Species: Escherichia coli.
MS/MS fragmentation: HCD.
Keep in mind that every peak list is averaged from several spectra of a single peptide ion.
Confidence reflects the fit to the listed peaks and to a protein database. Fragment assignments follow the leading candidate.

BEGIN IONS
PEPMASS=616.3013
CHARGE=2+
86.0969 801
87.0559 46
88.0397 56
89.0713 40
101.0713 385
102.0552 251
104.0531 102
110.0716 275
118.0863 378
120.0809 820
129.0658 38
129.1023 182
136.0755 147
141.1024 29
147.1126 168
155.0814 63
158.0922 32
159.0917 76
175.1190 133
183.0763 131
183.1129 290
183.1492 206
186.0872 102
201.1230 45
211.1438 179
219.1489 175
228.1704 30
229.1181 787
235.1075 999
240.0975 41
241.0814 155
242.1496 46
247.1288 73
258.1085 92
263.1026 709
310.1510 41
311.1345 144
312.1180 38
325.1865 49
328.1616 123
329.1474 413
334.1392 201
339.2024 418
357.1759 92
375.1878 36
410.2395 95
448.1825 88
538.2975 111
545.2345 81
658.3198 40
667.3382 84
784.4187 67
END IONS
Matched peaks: immonium L/I 86.0969, immonium N 87.0559, a1 88.0397, immonium Q 101.0713, immonium E 102.0552, y1 118.0863, immonium F 120.0809, internal-AN-28 158.0922, internal-PL-28 183.1492, internal-AN 186.0872, internal-PL 211.1438, y2-18 229.1181, a2 235.1075, internal-QE-18 240.0975, internal-LQ 242.1496, y2 247.1288, internal-QE 258.1085, b2 263.1026, internal-AQE-18 311.1345, internal-NPL 325.1865, internal-QAQ 328.1616, internal-AQE 329.1474, b3 334.1392, internal-PLQ 339.2024, y3-18 357.1759, y3 375.1878, internal-PLQA 410.2395, b4 448.1825, internal-PLQAQ 538.2975, b5 545.2345, b6 658.3198, internal-PLQAQE 667.3382, y7 784.4187
Interpretation: DFANPLQAQEV - 99%
Modifications: none | Calculated mass: 1230.5881 Da | Share of listed intensity explained: 79% | Residues whose order the peaks leave open: D1-F2, Q7-A8